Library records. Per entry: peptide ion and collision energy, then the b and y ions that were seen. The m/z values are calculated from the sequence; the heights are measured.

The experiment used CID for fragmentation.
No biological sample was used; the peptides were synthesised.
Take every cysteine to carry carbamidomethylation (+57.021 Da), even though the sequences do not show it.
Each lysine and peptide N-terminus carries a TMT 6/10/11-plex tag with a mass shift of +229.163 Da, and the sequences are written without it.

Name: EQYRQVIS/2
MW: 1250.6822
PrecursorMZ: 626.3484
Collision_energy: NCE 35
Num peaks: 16
219.134 20 y2
301.685 20 y5^2
359.213 130 b1
383.216 10 y6^2
403.722 150 b4^2
446.261 10 y4
467.751 220 b5^2
487.271 150 b2
517.285 999 b6^2
573.827 919 b7^2
602.362 130 y5
650.335 70 b3
765.425 80 y6
806.436 60 b4
893.484 130 y7
1033.563 60 b6

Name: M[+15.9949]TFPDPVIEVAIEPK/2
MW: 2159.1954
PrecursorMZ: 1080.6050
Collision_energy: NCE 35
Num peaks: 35
376.276 180 y1
377.206 80 b1
473.328 759 y2
478.253 50 b2
564.347 30 y8^2
602.371 160 y3
613.882 10 y9^2
625.322 130 b3
662.408 40 y10^2
715.455 110 y4
719.921 10 y11^2
722.374 40 b4
768.448 40 y12^2
786.492 270 y5
837.401 699 b5
841.982 110 y13^2
885.561 110 y6
892.506 30 y14^2
934.454 80 b6
1014.603 240 y7
1033.523 210 b7
1127.687 90 y8
1146.607 120 b8
1226.756 40 y9
1275.649 80 b9
1323.808 999 y10
1374.718 90 b10
1438.835 20 y11
1445.755 70 b11
1535.888 270 y12
1558.839 130 b12
1682.957 30 y13
1687.881 250 b13
1784.004 70 y14
1784.934 70 b14

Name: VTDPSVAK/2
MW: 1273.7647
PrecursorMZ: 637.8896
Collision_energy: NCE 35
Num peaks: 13
329.239 60 b1
376.276 100 y1
430.286 40 b2
447.313 70 y2
473.774 20 y7^2
545.313 959 b3
546.381 120 y3
729.398 60 b5
730.466 999 y5
828.466 40 b6
845.493 30 y6
899.504 40 b7
946.541 100 y7